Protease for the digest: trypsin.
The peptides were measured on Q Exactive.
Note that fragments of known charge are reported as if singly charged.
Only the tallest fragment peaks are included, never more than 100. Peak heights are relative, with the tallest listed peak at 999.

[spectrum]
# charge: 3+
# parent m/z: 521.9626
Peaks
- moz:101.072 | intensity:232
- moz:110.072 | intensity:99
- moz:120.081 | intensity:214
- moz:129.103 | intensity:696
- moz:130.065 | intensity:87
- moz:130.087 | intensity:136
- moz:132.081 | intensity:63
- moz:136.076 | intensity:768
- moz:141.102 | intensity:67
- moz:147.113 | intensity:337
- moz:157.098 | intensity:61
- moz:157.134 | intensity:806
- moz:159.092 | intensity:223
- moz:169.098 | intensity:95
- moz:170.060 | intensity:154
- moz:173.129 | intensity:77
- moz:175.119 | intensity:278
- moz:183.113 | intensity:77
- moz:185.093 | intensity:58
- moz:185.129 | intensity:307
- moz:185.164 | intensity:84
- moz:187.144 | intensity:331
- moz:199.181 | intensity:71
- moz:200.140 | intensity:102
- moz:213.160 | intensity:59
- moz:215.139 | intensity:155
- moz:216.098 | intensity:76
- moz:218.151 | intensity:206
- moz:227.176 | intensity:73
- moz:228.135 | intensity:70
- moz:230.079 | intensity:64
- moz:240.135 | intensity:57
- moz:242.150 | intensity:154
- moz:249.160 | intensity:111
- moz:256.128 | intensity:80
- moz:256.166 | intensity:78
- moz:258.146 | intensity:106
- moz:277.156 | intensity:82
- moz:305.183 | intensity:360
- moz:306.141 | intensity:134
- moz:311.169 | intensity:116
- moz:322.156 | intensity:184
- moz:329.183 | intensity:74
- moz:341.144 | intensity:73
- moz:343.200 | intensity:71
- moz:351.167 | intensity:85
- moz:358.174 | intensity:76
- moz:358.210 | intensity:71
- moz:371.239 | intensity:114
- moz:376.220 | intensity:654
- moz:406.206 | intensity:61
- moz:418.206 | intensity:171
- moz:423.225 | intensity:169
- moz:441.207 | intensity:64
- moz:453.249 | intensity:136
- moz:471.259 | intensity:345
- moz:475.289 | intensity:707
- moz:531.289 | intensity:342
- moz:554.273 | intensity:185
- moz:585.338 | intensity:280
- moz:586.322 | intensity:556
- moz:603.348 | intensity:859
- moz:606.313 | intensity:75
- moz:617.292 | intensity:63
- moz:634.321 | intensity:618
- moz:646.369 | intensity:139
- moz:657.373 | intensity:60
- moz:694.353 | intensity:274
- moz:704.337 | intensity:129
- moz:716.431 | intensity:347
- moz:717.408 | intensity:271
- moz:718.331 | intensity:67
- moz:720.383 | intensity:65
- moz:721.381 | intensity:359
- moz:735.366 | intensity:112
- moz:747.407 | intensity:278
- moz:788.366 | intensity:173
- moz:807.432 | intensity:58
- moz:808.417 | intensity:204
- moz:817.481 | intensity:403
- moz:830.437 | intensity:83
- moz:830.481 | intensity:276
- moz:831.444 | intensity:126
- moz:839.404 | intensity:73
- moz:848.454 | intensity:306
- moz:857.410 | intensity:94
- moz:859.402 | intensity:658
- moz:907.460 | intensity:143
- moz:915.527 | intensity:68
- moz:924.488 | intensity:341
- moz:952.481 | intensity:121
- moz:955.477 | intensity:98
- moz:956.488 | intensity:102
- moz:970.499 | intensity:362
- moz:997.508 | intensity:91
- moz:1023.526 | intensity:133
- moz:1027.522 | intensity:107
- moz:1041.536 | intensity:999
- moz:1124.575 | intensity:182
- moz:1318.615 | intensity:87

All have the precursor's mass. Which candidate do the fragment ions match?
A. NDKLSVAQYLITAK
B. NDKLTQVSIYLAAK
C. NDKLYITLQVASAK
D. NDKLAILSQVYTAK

The answer is C.

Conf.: confident
Peak labels:
603.348,y6
136.076,Imm-Y
475.289,y5
129.103,y1-H2O
376.220,y4
634.321,b5
586.322,y6-NH3
817.481,y8
305.183,y3
716.431,y7
471.259,b4
147.113,y1
848.454,b7
585.338,y6-H2O
747.407,b6
101.072,Imm-Q
218.151,y2
453.249,b4-H2O
130.087,y1-NH3
258.146,VAS internal
200.140,y2-H2O
830.437,b7-H2O
358.174,b3
329.183,VASA internal
341.144,b3-NH3
358.210,y4-H2O
343.200,TLQ internal
230.079,b2
617.292,b5-NH3
240.135,VAS-H2O internal